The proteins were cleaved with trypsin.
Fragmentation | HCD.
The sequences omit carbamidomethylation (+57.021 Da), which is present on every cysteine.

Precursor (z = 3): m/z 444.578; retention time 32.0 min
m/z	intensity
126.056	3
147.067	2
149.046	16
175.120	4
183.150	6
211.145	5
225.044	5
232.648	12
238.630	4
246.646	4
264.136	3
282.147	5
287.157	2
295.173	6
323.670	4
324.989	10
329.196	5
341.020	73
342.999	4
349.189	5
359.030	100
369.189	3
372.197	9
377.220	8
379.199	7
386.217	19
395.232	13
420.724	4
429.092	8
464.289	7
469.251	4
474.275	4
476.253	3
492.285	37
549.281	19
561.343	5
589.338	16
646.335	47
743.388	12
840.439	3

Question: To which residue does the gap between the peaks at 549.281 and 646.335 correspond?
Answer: Here the gap is 97.054, a match for proline (P) with its residue mass of 97.053.

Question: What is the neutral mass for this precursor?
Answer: A neutral mass of 1330.712 Da follows from (m/z − 1.00728) × 3.

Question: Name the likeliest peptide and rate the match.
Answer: IPPSPPPPYGPGR
Match confidence: secure, 98%

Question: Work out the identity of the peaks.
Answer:
y(1): 175.120
a(2): 183.150
b(2): 211.145
int. PPS-H2O: 264.136
int. PPS: 282.147
y(6)^2: 323.670
y(3): 329.196
y(4)-NH3: 369.189
y(7)^2: 372.197
b(4)-H2O: 377.220
int. PPSP: 379.199
y(4): 386.217
b(4): 395.232
y(8)^2: 420.724
a(5): 464.289
y(9)^2: 469.251
b(5)-H2O: 474.275
int. PPSPP: 476.253
b(5): 492.285
y(5): 549.281
a(6): 561.343
b(6): 589.338
y(6): 646.335
y(7): 743.388
y(8): 840.439

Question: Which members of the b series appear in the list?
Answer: b2, b4, b5 and b6.

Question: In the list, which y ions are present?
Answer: y1, y3, y4, y5, y6, y7, y8 and y9.